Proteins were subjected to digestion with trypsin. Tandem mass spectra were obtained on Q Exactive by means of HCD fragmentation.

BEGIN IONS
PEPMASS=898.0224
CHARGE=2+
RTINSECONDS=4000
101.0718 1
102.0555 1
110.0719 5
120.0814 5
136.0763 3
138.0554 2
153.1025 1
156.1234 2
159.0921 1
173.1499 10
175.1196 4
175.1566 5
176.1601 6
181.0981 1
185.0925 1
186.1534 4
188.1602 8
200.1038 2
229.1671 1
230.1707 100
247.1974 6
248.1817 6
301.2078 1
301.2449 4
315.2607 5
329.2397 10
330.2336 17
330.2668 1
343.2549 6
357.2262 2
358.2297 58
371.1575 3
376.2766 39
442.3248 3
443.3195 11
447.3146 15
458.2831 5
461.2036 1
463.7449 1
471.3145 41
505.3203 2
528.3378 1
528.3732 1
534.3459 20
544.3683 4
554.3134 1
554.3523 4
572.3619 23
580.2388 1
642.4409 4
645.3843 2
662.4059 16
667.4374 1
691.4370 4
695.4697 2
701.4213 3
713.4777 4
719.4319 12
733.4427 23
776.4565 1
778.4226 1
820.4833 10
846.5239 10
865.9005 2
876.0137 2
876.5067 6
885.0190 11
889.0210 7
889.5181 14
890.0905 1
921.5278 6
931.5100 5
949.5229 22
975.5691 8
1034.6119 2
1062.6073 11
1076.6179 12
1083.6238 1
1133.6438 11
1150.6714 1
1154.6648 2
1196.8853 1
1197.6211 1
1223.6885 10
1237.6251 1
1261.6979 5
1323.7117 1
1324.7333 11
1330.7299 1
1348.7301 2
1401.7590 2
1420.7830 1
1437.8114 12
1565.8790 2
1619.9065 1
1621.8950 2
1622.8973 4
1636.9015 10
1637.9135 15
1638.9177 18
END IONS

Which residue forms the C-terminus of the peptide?
Lysine [K].

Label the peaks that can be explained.
376.2766 y1 +K(+229.16), 447.3146 y2 +A, 534.3459 y3 +S, 662.4059 y4 +Q, 733.4427 y5 +A, 846.5239 y6 +I, 975.5691 y7 +E, 1076.6179 y8 +T, 1223.6885 y9 +F, 1324.7333 y10 +T, 1437.8114 y11 +L, 358.2297 b1 +(+229.16)-Q, 471.3145 b2 +L, 572.3619 b3 +T, 719.4319 b4 +F, 820.4833 b5 +T, 949.5229 b6 +E, 1062.6073 b7 +I, 1133.6438 b8 +A, 1261.6979 b9 +Q, 1348.7301 b10 +S, 645.3843 y4-17, 1420.7830 y11-17, 554.3523 b3-18, 701.4213 b4-18, 931.5100 b6-18, 1330.7299 b10-18, 1401.7590 b11-18, 330.2336 a1, 443.3195 a2, 544.3683 a3, 691.4370 a4, 921.5278 a6, 1034.6119 a7, 889.0210 parent-18^2+, 889.5181 parent-17^2+, 200.1038 internal AQ, 101.0718 imm(Q), 102.0555 imm(E), 120.0814 imm(F), 230.1707 whole tag

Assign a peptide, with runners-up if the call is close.
(+229.16)-QLTFTEIAQSAK(+229.16)
Probability correct: 0.99

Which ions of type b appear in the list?
b1, b2, b3, b4, b5, b6, b7, b8, b9 and b10.